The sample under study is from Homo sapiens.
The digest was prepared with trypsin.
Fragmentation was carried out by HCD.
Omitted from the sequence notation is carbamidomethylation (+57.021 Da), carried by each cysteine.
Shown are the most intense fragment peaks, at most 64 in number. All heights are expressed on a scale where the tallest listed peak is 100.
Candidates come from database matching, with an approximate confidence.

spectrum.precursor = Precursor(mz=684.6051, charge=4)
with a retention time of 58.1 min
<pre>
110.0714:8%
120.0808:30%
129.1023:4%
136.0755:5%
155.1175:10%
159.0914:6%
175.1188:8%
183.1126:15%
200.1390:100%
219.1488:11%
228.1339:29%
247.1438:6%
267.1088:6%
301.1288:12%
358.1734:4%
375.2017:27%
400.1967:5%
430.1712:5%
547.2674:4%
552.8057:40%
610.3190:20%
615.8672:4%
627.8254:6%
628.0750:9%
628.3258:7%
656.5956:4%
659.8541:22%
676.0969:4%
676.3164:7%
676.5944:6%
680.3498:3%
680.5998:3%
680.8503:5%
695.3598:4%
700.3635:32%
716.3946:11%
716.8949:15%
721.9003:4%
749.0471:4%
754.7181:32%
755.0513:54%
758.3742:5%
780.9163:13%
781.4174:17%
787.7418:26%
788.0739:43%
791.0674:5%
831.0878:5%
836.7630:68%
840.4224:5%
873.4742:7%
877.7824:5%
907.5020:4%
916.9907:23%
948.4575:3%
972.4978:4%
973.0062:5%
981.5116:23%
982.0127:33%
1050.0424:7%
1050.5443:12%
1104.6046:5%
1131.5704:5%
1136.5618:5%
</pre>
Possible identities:
* NLFVYHESGKEIVDWFNALRAAR	0.99
Mods: none
Error: -2.4 ppm
Matched intensity: 89%
Bond coverage: 13 of 22
Species: Homo sapiens
What each peak is: 110.0714 (immonium H), 120.0808 (immonium F), 136.0755 (immonium Y), 159.0914 (immonium W), 175.1188 (y1), 200.1390 (a2), 219.1488 (int FV-CO), 228.1339 (b2), 247.1438 (int FV), 267.1088 (int HE), 301.1288 (int YH), 358.1734 (b3-NH3), 375.2017 (b3), 400.1967 (int VYH), 430.1712 (int YHE), 547.2674 (int FVYH), 552.8057 (y9²⁺), 610.3190 (y10²⁺), 627.8254 (y21⁴⁺), 628.0750 (y21⁴⁺ M+1), 628.3258 (y21⁴⁺ M+2), 659.8541 (y11²⁺), 680.3498 (precursor-NH3⁴⁺), 680.5998 (precursor-NH3⁴⁺ M+1), 680.8503 (precursor-NH3⁴⁺ M+2), 700.3635 (y18³⁺), 716.3946 (y12²⁺), 716.8949 (y12²⁺ M+1), 754.7181 (y19³⁺), 755.0513 (y19³⁺ M+1), 780.9163 (y13²⁺), 781.4174 (y13²⁺ M+1), 787.7418 (y20³⁺), 788.0739 (y20³⁺ M+1), 836.7630 (y21³⁺), 873.4742 (y15²⁺), 916.9907 (y16²⁺), 972.4978 (y17-H2O²⁺), 973.0062 (y17-NH3²⁺), 981.5116 (y17²⁺), 982.0127 (y17²⁺ M+1), 1050.0424 (y18²⁺), 1050.5443 (y18²⁺ M+1), 1104.6046 (y9), 1131.5704 (y19²⁺)